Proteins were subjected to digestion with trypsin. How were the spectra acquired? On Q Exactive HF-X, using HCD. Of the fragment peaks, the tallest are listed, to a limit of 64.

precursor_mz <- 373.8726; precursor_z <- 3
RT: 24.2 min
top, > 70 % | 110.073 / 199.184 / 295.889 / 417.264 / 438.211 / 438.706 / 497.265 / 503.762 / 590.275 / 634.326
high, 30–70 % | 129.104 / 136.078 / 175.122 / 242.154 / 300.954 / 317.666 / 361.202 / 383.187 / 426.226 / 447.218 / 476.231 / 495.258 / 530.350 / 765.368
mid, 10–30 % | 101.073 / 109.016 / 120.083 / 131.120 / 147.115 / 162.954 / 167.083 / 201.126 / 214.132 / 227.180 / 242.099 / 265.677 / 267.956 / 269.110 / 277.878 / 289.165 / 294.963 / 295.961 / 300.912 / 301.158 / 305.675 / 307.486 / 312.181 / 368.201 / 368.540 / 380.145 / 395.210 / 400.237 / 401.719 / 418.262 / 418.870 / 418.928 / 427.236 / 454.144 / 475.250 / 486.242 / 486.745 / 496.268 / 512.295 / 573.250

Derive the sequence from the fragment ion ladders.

Given a precursor m/z of 373.8726 and a charge of 3+, the neutral mass equals 1118.596 Da.

y series, read from the C-terminus, starting from water plus a proton (19.018):
y1 175.122: +156.104 = R
y2 312.181: +137.059 = H
y3 426.226: +114.045 = N
y4 497.265: +71.039 = A
y5 634.326: +137.061 = H
y6 765.368: +131.042 = M
Step from the last y ion to MH+: 354.24 = an unassigned stretch

Reading, N- to C-terminus: [354.24]MHANHR (unresolved stretches are given as masses).

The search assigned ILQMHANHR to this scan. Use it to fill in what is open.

ILQ weighs 354.227, for the gap of 354.24.
Peptide mass: 1118.577 Da (calculated).

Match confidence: high, 99%
Peak annotations: 101.073 Q immonium | 110.073 H immonium | 175.122 y1 | 199.184 a2 | 227.180 b2 | 242.154 int LQ | 269.110 int MH | 312.181 y2 | 317.666 y5^2 | 368.201 parent-NH3^3 | 383.187 y6^2 | 426.226 y3 | 438.706 y7-NH3^2 | 447.218 y7^2 | 497.265 y4 | 503.762 y8^2 | 634.326 y5 | 765.368 y6